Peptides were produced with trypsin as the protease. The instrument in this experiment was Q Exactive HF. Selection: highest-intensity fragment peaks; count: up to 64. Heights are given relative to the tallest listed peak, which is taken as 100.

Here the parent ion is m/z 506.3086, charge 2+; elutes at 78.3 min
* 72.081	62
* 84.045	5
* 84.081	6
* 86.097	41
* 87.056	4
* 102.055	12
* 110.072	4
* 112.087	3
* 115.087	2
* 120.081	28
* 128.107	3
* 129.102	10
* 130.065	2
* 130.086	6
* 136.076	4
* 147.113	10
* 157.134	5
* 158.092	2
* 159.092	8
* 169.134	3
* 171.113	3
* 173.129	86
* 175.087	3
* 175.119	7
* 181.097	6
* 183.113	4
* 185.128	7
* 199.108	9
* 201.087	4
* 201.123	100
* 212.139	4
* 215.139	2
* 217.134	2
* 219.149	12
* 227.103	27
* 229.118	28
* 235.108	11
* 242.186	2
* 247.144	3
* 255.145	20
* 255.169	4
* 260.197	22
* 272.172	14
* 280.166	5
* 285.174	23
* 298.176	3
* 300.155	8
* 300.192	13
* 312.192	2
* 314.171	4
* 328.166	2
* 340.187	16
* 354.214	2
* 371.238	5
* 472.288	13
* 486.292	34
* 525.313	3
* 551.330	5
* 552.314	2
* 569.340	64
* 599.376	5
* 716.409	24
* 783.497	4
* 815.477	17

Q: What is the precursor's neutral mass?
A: (m/z − 1.00728) × 2 = 1010.603 Da.

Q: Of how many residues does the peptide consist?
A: Its length is 9 residues.

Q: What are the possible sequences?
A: VEALLPEIK
Match probability: 98%
Could also be: n/a

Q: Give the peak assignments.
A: 72.081 [V immonium] | 84.045 [E-H2O immonium] | 84.081 [K-NH3 immonium] | 86.097 [L/I immonium] | 102.055 [E immonium] | 129.102 [y1-H2O] | 130.086 [y1-NH3] | 147.113 [y1] | 201.123 [a2] | 229.118 [b2] | 242.186 [y2-H2O] | 260.197 [y2] | 300.155 [b3] | 300.192 [y5²⁺] | 314.171 [internal-EAL] | 340.187 [internal-LPE] | 486.292 [y4] | 599.376 [y5] | 783.497 [y7]

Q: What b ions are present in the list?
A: b2 and b3.

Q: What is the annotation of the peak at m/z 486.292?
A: The peak at m/z 486.292 is the ion y4, which here means the last 4 residues (PEIK), charge 1+.

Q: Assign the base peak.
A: The peak at m/z 201.123 comes from a2, that is, the first 2 residues (VE), charge 1+, minus CO.

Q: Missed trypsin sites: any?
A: It has none.